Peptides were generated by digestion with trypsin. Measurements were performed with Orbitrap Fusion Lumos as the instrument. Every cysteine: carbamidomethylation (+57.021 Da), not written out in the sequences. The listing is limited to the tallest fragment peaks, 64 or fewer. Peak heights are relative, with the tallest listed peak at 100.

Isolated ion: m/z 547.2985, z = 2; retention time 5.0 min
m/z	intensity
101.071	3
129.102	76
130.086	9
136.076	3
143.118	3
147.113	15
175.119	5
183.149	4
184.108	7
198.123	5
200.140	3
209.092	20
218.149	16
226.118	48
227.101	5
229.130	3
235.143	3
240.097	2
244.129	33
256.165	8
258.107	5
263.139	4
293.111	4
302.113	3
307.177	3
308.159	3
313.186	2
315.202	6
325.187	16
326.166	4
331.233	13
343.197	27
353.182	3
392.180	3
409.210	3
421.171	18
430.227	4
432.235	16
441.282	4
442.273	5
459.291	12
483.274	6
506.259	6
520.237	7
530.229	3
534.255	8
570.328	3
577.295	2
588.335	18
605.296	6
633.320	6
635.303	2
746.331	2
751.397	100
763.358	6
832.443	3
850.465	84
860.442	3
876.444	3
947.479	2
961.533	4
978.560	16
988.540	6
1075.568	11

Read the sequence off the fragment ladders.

Given a precursor m/z of 547.2985 and a charge of 2+, the neutral mass equals 1092.582 Da.

y fragments, read from the C-terminus, starting with one water and one proton (19.018):
y1 147.113: +128.095 = K
y2 218.149: +71.036 = A
y3 331.233: +113.084 = L/I
y4 459.291: +128.058 = Q
y5 588.335: +129.044 = E
y6 751.397: +163.062 = Y
y7 850.465: +99.068 = V
y8 978.560: +128.095 = K
End of the y ladder to MH+: 115.03 = D

b series (read from the N-terminus; start 1.007, a proton):
b2 244.129: +243.122 = maybe D + K, or R + S; order not shown
b3 343.197: +99.068 = V
b4 506.259: +163.062 = Y
b5 635.303: +129.044 = E
b6 763.358: +128.055 = Q
b7 876.444: +113.086 = L/I
b8 947.479: +71.035 = A
MH+ minus water minus the last b ion: 128.10 = K

The spectrum is assigned to DKVYEQLAK, calculated mass 1092.582 Da. The masses do not tell L from I, so that choice is not read from the ladders.

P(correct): 99%
Annotated peaks: 147.113: y1; 218.149: y2; 331.233: y3; 459.291: y4; 588.335: y5; 751.397: y6; 850.465: y7; 978.560: y8; 244.129: b2; 343.197: b3; 506.259: b4; 635.303: b5; 763.358: b6; 876.444: b7; 947.479: b8; 129.102: y1-H2O; 130.086: y1-NH3; 200.140: y2-H2O; 441.282: y4-H2O; 570.328: y5-H2O; 961.533: y8-NH3; 226.118: b2-H2O; 227.101: b2-NH3; 325.187: b3-H2O; 746.331: b6-NH3; 315.202: a3; 235.143: int(VY-CO); 240.097: int(EQ-H2O); 258.107: int(EQ); 263.139: int(VY); 293.111: int(YE); 313.186: int(QLA); 392.180: int(VYE); 421.171: int(YEQ); 520.237: int(VYEQ); 534.255: int(YEQL); 101.071: imm Q; 136.076: imm Y